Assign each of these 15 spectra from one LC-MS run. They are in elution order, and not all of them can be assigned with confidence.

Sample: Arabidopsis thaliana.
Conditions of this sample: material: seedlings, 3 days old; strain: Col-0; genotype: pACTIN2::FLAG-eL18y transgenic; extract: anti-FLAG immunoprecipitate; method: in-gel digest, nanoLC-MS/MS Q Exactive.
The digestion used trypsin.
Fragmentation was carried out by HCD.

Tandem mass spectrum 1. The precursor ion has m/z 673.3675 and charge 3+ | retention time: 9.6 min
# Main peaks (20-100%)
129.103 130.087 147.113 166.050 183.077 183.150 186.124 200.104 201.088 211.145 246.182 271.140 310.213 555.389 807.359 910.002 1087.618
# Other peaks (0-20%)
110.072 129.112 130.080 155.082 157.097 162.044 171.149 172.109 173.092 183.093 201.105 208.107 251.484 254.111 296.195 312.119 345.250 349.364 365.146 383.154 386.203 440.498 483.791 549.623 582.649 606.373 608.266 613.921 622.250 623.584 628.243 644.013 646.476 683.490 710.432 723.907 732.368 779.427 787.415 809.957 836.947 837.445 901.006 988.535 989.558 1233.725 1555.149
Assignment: AQAEAEGKPSESKKPIVVK plus a sodium ion in place of a proton (+21.982 Da), site not determined (probable)
Neutral mass: 2017.081 Da
Interpreted peaks:
129.10	y1-H2O
200.10	b2
183.08	b2-NH3
147.11	y1
130.09	y1-NH3
246.18	y2
211.15	int PI
807.36	b8
183.15	int PI-CO
201.09	int AE
271.14	b3
910.00	y17^2+
555.39	y5
310.21	int PIV
186.12	int GK
622.25	b6
809.96	y15^2+
345.25	y3
732.37	b14^2+
901.01	y17-H2O^2+
172.11	a2
683.49	y6
606.37	y11^2+
254.11	b3-NH3
383.15	b4-NH3
201.11	b2 M+1
173.09	int AE-CO

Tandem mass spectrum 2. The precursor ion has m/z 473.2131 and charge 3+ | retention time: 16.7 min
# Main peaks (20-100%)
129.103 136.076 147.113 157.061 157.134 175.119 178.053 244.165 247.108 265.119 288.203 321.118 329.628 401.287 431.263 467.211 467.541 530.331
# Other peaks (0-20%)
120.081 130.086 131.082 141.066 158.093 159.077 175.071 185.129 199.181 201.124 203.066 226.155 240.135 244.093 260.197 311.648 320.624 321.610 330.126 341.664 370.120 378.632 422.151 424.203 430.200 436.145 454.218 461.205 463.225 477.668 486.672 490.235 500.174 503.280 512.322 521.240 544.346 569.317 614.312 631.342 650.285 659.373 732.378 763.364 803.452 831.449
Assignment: EYAEKDNELIR with a calcium ion in place of two protons (+37.947 Da); the site is not settled (probable)
Neutral mass: 1416.617 Da
Interpreted peaks:
136.08	immonium Y
175.12	y1
467.54	precursor-NH3^3+
288.20	y2
401.29	y3
467.21	precursor-H2O^3+
530.33	y4
265.12	a2
430.20	y10^3+
158.09	y1-NH3
500.17	b8-H2O^2+
512.32	y4-H2O
436.15	b7-NH3^2+
454.22	y7-H2O^2+
378.63	b6-H2O^2+
463.23	y7^2+

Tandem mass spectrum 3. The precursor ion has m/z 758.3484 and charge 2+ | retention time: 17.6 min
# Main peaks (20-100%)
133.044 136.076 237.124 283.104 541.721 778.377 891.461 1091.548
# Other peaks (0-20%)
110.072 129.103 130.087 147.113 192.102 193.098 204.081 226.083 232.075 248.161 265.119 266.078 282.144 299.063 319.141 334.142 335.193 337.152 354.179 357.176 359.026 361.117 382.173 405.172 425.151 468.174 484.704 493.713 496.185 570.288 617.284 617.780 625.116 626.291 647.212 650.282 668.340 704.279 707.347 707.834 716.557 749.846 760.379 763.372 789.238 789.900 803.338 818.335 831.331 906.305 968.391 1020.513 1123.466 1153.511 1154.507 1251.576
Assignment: unassigned
Neutral mass: 1514.682 Da

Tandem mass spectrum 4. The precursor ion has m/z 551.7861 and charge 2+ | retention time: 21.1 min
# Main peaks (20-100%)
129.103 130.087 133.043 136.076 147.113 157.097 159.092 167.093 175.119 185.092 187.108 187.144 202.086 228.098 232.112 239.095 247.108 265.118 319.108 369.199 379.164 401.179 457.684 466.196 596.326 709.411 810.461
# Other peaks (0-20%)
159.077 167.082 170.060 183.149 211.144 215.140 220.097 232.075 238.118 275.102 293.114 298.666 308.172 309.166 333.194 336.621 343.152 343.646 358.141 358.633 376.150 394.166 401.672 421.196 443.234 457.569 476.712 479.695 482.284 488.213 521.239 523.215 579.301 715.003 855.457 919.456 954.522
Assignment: EYTINLH(cam)R (probable)
Chemical formula: C48H75N15O15; Calculated monoisotopic mass: 1101.5567 Da; Precursor error: +0.9 ppm; Neutral mass: 1101.558 Da
Interpreted peaks:
265.12	a2
596.33	y4
136.08	immonium Y
175.12	y1
810.46	y6
369.20	y2
709.41	y5
275.10	b2-H2O
482.28	y3
376.15	b3-H2O
579.30	y4-NH3
298.67	y4^2+
293.11	b2

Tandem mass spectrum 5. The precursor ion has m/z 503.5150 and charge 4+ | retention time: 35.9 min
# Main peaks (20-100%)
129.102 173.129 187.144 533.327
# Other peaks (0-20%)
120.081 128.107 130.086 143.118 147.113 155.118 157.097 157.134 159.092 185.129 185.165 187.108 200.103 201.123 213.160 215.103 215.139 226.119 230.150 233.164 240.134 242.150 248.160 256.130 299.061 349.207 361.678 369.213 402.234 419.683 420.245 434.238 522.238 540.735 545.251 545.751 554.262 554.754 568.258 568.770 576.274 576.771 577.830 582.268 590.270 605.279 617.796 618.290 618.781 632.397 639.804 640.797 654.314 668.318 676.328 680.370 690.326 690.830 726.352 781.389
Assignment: TVTIQAADKDQAVVLATTK, carrying a calcium ion in place of two protons (+37.947 Da) at an undetermined site (probable)
Neutral mass: 2010.031 Da
Interpreted peaks:
173.13	a2
129.10	y1-H2O
187.14	int TI-CO
533.33	y5
248.16	y2
349.21	y3
130.09	y1-NH3
420.25	y4
201.12	b2
147.11	y1
632.40	y6
640.80	b12^2+
690.83	b13^2+ M+1
690.33	b13^2+
230.15	y2-H2O
242.15	int IQ
402.23	y4-H2O
185.17	int VL-CO
185.13	int LA
213.16	int VL
157.13	int LA-CO
726.35	y14-NH3^2+
605.28	b11^2+
200.10	int QA
215.14	int TI

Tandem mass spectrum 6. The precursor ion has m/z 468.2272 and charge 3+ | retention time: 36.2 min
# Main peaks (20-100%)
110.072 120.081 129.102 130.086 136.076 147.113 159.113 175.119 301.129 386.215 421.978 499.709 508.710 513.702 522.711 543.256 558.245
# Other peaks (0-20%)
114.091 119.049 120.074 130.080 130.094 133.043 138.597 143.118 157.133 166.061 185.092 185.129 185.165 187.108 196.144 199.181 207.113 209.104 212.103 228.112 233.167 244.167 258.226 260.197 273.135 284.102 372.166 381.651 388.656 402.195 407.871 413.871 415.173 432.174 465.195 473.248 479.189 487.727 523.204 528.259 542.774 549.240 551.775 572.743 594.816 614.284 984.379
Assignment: YHAFLASESVIK + a calcium ion in place of two protons (+37.947 Da) (site open) (probable)
Neutral mass: 1401.660 Da
Interpreted peaks:
136.08	immonium Y
120.08	immonium F
110.07	immonium H
129.10	y1-H2O
130.09	y1-NH3
159.11	int SV-CO
513.70	b9-H2O^2+
147.11	y1
301.13	b2
522.71	b9^2+
209.10	int HA
413.87	y11^3+
542.77	y10-H2O^2+
551.78	y10^2+
372.17	b3
187.11	int SV
273.14	a2
479.19	b8^2+
185.13	int LA
260.20	y2
157.13	int LA-CO

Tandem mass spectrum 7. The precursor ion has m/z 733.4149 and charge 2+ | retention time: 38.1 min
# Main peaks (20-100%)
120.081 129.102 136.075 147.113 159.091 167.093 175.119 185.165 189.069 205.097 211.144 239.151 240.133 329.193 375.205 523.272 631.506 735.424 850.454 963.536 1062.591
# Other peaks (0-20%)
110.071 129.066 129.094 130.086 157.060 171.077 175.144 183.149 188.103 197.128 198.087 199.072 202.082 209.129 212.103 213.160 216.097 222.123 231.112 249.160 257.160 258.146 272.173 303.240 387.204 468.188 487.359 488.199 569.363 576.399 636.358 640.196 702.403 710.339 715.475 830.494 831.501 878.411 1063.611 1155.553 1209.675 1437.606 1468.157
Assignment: KQFVIDVLH(cam)PGR (probable)
Chemical formula: C67H108N20O17; Calculated monoisotopic mass: 1464.8201 Da; Precursor error: -3.3 ppm; Neutral mass: 1464.815 Da
Interpreted peaks:
329.19	y3
735.42	y6
185.17	int VI-CO
963.54	y8
175.12	y1
239.15	b2-H2O
240.13	b2-NH3
850.45	y7
120.08	immonium F
1062.59	y9
523.27	y4
1209.68	y10
213.16	int VI
110.07	immonium H
636.36	y5
257.16	b2
387.20	b3-NH3

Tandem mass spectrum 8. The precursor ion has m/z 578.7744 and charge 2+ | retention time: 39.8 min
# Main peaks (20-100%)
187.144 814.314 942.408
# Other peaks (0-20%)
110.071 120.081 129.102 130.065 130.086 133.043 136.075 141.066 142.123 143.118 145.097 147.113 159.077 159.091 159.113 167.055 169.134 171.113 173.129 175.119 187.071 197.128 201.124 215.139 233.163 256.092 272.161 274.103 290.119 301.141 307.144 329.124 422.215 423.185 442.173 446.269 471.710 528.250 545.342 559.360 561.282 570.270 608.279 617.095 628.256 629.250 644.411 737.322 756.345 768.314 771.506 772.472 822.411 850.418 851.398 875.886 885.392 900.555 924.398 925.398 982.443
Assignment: TLGEWAGLC(cam)K with a sodium ion in place of a proton (+21.982 Da); the site is not settled (probable)
Neutral mass: 1155.534 Da
Interpreted peaks:
187.14	a2
942.41	y8
129.10	y1-H2O
143.12	int LG-CO
215.14	b2
822.41	a8
147.11	y1
130.09	y1-NH3
307.14	y2
528.25	y9^2+
159.09	immonium W
133.04	immonium C(cam)
850.42	b8
885.39	y7
471.71	y8^2+
925.40	y8-H2O M+1
924.40	y8-H2O
737.32	b7
171.11	int LG
423.19	b4
272.16	b3
197.13	b2-H2O
290.12	y2-NH3

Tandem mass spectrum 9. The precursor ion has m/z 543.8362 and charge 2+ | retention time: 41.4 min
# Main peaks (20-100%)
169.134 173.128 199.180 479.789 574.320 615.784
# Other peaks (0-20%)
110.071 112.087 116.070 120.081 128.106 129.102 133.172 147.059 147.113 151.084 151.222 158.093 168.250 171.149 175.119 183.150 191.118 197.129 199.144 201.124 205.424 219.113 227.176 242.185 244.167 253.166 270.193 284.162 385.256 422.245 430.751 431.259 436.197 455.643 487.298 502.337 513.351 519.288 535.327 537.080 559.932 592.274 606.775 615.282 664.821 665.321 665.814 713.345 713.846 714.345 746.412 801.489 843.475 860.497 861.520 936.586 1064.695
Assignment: LLPLDLRPK, carrying a sodium ion in place of a proton (+21.982 Da) at an undetermined site (probable)
Neutral mass: 1085.658 Da
Interpreted peaks:
574.32	b5
199.18	a2
535.33	precursor-NH3^2+
843.48	y7-NH3
513.35	y4
422.25	y7-NH3^2+
129.10	y1-H2O
430.75	y7^2+
227.18	b2
147.11	y1
860.50	y7
487.30	y8^2+
746.41	y6-NH3
244.17	y2
112.09	immonium R-NH3

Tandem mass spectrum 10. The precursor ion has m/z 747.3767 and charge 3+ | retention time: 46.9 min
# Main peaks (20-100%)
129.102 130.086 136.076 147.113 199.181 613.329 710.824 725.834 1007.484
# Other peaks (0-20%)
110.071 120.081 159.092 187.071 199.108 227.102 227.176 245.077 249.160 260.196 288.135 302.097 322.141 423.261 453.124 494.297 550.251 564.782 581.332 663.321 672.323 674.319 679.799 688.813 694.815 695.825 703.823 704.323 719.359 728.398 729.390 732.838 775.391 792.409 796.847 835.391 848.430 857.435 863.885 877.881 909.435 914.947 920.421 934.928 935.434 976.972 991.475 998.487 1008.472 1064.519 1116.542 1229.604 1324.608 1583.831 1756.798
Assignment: no peptide assigned
Neutral mass: 2239.108 Da

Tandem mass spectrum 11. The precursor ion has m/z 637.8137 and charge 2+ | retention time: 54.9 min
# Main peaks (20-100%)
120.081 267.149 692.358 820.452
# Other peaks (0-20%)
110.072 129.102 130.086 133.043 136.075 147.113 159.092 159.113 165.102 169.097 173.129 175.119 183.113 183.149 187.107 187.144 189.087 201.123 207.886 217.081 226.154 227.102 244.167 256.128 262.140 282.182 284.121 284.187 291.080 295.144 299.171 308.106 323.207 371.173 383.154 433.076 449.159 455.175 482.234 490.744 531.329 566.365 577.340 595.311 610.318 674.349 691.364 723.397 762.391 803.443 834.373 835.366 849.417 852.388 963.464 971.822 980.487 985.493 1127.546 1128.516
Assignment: FFC(cam)PIVNLDK with a sodium ion in place of a proton (+21.982 Da) (unlocalised) (probable)
Neutral mass: 1273.613 Da
Interpreted peaks:
120.08	immonium F
267.15	a2
820.45	y7
133.04	immonium C(cam)
980.49	y8
129.10	y1-H2O
130.09	y1-NH3
295.14	b2
674.35	int PIVNLD(na)
147.11	y1
455.18	b3
1128.52	b9
490.74	y8^2+
308.11	int FC(cam)
963.46	y8-NH3
482.23	y8-NH3^2+
610.32	y5
371.17	int C(cam)PI
723.40	y6
1127.55	y9
284.12	y2

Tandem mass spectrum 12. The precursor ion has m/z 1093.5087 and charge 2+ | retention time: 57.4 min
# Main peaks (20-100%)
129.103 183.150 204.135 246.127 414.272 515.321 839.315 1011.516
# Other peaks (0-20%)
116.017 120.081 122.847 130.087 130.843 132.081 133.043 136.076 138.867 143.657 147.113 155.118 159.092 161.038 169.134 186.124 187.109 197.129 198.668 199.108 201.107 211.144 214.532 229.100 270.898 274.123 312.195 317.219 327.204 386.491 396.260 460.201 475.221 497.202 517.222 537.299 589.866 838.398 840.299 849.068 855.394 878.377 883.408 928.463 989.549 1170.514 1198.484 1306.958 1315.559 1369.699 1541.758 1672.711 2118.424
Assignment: C(cam)IWGQGDGSTIPVYDTPIGK and a sodium ion in place of a proton (+21.982 Da), position not fixed by the fragments (probable)
Neutral mass: 2185.003 Da
Interpreted peaks:
246.13	a2
414.27	y4
204.14	y2
183.15	int IP-CO
1011.52	y9
515.32	y5
129.10	y1-H2O
274.12	b2
159.09	immonium W
136.08	immonium Y
317.22	y3
147.11	y1
169.13	int PV-CO
211.14	int IP
197.13	int PV
130.09	y1-NH3
1541.76	y15
186.12	y2-H2O
199.11	int TP
396.26	y4-H2O
1369.70	y13
517.22	b4
312.20	int TIP
497.20	int PVYD(na)
133.04	a1
460.20	b3
187.11	y2-NH3

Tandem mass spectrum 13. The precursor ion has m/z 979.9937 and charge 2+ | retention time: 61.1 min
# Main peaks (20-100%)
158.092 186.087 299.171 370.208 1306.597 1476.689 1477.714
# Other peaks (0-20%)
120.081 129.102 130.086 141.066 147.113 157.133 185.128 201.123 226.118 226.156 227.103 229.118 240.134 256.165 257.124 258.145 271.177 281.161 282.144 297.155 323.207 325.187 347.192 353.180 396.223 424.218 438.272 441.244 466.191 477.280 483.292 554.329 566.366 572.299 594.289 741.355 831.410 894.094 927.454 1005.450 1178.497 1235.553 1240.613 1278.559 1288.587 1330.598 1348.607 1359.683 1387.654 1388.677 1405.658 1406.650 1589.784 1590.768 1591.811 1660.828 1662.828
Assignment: NALAIAVATEYTFPQAEK, carrying a sodium ion in place of a proton (+21.982 Da) at an undetermined site (probable)
Neutral mass: 1957.973 Da
Interpreted peaks:
299.17	b3
370.21	b4
186.09	b2
158.09	a2
1476.69	y13
1306.60	y11
347.19	y3
572.30	y5
129.10	y1-H2O
147.11	y1
271.18	a3
1406.65	y12 M+1
1589.78	y14
185.13	int AL
1405.66	y12
353.18	b4-NH3
1660.83	y15
282.14	b3-NH3
226.12	int PQ
1235.55	y10
281.16	b3-H2O
256.17	int ALA
130.09	y1-NH3
258.15	y2-H2O
297.16	int PQA
120.08	immonium F
483.29	b5
1387.65	y12-H2O
157.13	int AL-CO
554.33	b6
1240.61	b12
1288.59	y11-H2O

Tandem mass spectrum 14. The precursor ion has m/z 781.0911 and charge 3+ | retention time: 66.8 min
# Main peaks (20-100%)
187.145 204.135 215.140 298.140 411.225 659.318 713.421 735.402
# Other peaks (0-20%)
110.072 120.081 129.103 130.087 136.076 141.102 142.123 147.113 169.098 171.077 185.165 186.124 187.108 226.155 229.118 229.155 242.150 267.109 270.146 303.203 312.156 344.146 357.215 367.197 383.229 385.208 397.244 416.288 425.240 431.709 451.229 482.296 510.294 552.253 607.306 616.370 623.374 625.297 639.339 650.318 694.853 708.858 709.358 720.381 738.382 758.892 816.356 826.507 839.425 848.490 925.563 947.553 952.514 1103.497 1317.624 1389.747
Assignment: TLTSVHEAILDDVVLPAEIVGK + a sodium ion in place of a proton (+21.982 Da) (site open) (probable)
Neutral mass: 2340.251 Da
Interpreted peaks:
187.15	a2
713.42	y7
659.32	b12^2+
298.14	int PAE
215.14	b2
204.14	y2
411.23	int LPAE
129.10	y1-H2O
110.07	immonium H
169.10	int PA
826.51	y8
303.20	y3
709.36	b13^2+ M+1
147.11	y1
510.29	int PAEIV
952.51	b9
267.11	int HE
357.22	y7^2+
187.11	y2-NH3
708.86	b13^2+
416.29	y4
1317.62	b12
839.43	b8
141.10	int PA-CO
130.09	y1-NH3
650.32	b12-H2O^2+
616.37	y6
186.12	y2-H2O
1389.75	y13
451.23	int HEAI
385.21	b4-H2O
639.34	b6
925.56	y9

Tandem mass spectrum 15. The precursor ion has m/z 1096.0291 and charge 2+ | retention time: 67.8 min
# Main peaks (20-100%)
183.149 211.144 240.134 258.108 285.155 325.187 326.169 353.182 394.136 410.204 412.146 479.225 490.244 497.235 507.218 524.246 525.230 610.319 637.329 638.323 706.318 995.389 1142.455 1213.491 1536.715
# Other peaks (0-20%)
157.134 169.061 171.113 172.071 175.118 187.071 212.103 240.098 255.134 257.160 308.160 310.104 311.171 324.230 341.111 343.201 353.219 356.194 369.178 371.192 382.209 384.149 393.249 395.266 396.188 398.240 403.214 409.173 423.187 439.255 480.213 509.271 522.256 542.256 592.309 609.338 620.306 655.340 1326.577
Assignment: unknown
Neutral mass: 2190.044 Da